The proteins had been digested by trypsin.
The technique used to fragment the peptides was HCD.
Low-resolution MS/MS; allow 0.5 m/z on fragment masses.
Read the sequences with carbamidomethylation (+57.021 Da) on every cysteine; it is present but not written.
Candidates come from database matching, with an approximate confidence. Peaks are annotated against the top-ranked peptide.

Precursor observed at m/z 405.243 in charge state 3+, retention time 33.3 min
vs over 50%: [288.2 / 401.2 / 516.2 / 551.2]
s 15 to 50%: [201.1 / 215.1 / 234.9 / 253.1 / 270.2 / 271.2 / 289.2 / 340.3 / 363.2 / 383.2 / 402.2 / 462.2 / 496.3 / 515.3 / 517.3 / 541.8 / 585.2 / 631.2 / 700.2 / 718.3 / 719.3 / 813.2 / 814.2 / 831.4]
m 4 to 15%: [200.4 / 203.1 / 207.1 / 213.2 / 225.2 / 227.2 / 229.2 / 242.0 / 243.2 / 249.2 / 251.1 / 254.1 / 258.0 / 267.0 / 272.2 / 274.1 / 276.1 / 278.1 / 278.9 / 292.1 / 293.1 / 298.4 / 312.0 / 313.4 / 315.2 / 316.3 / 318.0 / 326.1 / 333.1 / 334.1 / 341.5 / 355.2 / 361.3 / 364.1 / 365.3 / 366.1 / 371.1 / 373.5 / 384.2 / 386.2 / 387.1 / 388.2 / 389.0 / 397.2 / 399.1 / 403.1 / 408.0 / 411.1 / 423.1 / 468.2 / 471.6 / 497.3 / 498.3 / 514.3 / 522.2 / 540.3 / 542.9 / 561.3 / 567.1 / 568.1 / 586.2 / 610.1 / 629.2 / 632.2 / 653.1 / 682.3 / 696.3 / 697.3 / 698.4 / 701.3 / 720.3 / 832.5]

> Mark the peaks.
m/z 288.2: y2 +IR
m/z 401.2: y3 +I
m/z 516.2: y4 +D
m/z 631.2: y5 +D
m/z 316.3: y5²⁺
m/z 718.3: y6 +S
m/z 831.4: y7 +I
m/z 515.3: y8²⁺ +K[+70.0419]
m/z 551.2: y9²⁺ +A
m/z 383.2: b3 +LAK[+70.0419]
m/z 496.3: b4 +I
m/z 292.1: b5²⁺ +S
m/z 698.4: b6 +D
m/z 355.2: a3
m/z 402.2: y3 13C
m/z 517.3: y4 13C
m/z 632.2: y5 13C
m/z 719.3: y6 13C

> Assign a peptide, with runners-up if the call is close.
LAK[+70.0419]ISDDIIR
Confidence: good
Also possible: none